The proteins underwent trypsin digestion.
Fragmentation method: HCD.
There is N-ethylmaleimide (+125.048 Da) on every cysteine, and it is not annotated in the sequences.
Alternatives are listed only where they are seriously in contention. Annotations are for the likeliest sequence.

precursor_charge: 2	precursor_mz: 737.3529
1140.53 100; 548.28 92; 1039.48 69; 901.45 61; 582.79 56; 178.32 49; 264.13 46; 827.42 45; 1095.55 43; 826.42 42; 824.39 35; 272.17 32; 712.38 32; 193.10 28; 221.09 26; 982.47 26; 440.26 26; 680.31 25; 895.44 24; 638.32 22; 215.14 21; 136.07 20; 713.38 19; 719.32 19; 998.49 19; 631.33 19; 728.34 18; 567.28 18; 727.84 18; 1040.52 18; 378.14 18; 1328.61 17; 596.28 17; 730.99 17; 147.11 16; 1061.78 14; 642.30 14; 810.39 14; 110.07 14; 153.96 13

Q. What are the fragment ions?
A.
ion	m/z
y1 +K	147.11
y4 +EYQ	567.28
y5 +A	638.32
y6 +W	824.39
y7 +A	895.44
y8 +S	982.47
y9 +G	1039.48
y10 +T	1140.53
b2 +GY	221.09
a2	193.10
prec-H2O++	728.34
imm Y	136.07

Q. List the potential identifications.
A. GYITGSAWAEYQK
Match probability: 99%
Alternatives: none